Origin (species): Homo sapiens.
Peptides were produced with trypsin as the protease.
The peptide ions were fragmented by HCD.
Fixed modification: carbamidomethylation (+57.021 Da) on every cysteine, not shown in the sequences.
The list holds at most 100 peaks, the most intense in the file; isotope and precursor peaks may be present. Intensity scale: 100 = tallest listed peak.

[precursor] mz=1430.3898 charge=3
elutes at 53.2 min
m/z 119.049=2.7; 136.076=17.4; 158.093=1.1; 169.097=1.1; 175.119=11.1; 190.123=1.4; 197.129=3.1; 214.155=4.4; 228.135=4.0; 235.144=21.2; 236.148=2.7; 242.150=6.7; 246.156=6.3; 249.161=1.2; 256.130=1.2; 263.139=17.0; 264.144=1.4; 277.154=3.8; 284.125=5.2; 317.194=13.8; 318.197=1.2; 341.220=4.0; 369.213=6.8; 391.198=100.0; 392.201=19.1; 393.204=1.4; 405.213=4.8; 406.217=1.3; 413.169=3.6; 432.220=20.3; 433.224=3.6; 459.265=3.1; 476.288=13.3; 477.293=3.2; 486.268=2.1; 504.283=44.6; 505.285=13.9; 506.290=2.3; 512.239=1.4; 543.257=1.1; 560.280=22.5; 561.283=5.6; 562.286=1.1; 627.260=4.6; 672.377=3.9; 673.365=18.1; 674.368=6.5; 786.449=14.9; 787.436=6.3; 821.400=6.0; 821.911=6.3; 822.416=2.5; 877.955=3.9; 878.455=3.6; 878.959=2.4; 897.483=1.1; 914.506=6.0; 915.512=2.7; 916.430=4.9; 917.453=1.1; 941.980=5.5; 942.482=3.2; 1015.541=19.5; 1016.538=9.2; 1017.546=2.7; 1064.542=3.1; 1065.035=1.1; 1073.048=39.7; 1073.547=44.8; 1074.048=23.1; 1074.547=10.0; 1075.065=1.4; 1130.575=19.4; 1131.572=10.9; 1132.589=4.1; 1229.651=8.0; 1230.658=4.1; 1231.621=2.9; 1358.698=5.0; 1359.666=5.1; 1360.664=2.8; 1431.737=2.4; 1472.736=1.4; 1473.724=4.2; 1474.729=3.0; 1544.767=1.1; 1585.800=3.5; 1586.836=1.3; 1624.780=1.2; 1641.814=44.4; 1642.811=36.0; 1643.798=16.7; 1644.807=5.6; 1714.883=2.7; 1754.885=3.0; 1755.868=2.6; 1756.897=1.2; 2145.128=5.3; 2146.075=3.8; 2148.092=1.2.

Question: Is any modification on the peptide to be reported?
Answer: Nope.

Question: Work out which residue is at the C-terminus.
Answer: Arginine, symbol R.

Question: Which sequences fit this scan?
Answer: YPHMLSVKNCFIRGSVVRYVQLPADEVDTQLLQDAAR (strong)

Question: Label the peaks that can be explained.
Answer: 136.076 -> immonium Y; 158.093 -> y1-NH3; 169.097 -> int PA; 175.119 -> y1; 214.155 -> int QL-CO; 228.135 -> int VQ; 235.144 -> int YV-CO; 236.148 -> int YV-CO 13C; 242.150 -> int QL; 246.156 -> y2; 263.139 -> int YV; 264.144 -> int YV 13C; 284.125 -> int PAD; 317.194 -> y3; 318.197 -> y3 13C; 341.220 -> int VQL; 391.198 -> int YVQ; 392.201 -> int YVQ 13C; 393.204 -> int YVQ 13C2; 413.169 -> int PADE; 432.220 -> y4; 433.224 -> y4 13C; 504.283 -> int YVQL; 505.285 -> int YVQL 13C; 506.290 -> int YVQL 13C2; 512.239 -> int PADEV; 543.257 -> y5-NH3; 560.280 -> y5; 561.283 -> y5 13C; 562.286 -> y5 13C2; 627.260 -> int PADEVD; 673.365 -> y6; 674.368 -> y6 13C; 786.449 -> y7; 821.400 -> y15^2; 877.955 -> y16^2; 878.455 -> y16^2 13C; 878.959 -> y16^2 13C2; 897.483 -> y8-NH3; 914.506 -> y8; 915.512 -> y8 13C; 941.980 -> y17^2; 942.482 -> y17^2 13C; 1064.542 -> b18-NH3^2; 1065.035 -> b18-NH3^2 13C; 1130.575 -> y10; 1131.572 -> y10 13C; 1229.651 -> y11; 1230.658 -> y11 13C; 1358.698 -> y12; 1472.736 -> b12-H2O; 1473.724 -> y13; 1474.729 -> y13 13C; 1544.767 -> y14; 1624.780 -> y15-NH3; 1641.814 -> y15; 1642.811 -> y15 13C; 1754.885 -> y16; 2145.128 -> b18

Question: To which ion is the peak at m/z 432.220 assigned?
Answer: It is y4 at m/z 432.220: the last 4 residues (DAAR), charge 1+.

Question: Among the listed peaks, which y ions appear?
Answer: y1, y2, y3, y4, y5, y6, y7, y8, y10, y11, y12, y13, y14, y15, y16 and y17.